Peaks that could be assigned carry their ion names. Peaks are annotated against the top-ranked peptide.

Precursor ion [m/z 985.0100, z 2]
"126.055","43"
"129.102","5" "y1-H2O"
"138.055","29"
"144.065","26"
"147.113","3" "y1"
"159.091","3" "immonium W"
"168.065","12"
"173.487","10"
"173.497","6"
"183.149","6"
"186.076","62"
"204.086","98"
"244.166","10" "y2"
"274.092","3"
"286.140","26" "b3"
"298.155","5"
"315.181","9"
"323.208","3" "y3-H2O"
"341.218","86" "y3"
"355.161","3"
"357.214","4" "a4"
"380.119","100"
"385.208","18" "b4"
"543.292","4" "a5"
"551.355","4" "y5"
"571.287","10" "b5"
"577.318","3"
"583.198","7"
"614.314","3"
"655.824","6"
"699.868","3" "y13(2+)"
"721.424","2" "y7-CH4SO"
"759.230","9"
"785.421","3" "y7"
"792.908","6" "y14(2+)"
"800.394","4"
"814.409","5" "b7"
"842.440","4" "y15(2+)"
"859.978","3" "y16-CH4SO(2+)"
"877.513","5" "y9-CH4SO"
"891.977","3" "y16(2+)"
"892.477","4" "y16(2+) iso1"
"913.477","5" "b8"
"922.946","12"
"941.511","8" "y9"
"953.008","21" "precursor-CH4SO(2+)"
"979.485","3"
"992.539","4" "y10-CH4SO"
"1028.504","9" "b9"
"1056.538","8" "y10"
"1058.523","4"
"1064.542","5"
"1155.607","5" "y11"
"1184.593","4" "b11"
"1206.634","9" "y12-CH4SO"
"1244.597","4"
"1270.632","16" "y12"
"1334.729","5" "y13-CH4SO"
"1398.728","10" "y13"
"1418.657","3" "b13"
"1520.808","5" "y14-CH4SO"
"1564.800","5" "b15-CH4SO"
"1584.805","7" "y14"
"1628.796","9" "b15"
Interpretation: ADVVWKDVDGVSM[Oxidation]PIPPK 99%
Modifications: oxidation on M13
Elemental formula: C89H141N21O27S
Intensity explained: 42%
Bond coverage: 13 of 17
Residues whose order the peaks leave open: A1-D2, G10-V11, S12-M13, P14-I15

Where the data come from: Digestion protease: trypsin. Fragmentation was carried out by HCD, with Orbitrap Fusion as the instrument.